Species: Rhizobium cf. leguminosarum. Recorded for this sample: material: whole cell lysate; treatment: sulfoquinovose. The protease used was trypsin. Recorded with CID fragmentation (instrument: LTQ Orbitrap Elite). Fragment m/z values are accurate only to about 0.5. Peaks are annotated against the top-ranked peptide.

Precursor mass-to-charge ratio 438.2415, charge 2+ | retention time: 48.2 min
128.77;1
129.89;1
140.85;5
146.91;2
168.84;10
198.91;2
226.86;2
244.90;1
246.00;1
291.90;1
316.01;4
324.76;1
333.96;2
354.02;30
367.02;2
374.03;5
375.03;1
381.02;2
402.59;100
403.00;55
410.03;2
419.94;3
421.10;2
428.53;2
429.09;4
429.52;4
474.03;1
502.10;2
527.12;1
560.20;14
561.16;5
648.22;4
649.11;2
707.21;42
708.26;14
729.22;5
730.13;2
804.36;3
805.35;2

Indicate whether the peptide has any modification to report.
No, none.

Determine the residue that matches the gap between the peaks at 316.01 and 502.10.
The gap equals 186.09 and corresponds to tryptophan (W), which has a residue mass of 186.08.

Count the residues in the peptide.
Number of residues: 7.

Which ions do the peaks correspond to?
{"146.91": "y1 +K", "246.00": "y2 +V", "374.03": "y3 +Q", "560.20": "y4 +W", "707.21": "y5 +F", "354.02": "y5^2", "804.36": "y6 +P", "402.59": "y6^2", "168.84": "b2 +AP", "316.01": "b3 +F", "502.10": "b4 +W", "729.22": "b6 +QV", "140.85": "a2", "429.09": "precursor-H2O^2", "375.03": "y3 13C", "561.16": "y4 13C", "708.26": "y5 13C", "730.13": "b6 13C"}

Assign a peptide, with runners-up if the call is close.
* APFWQVK (confidence 99%)

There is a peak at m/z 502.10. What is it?
At m/z 502.10: b4, corresponding to the first 4 residues (APFW), charge 1+.

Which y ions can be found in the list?
y1, y2, y3, y4, y5 and y6.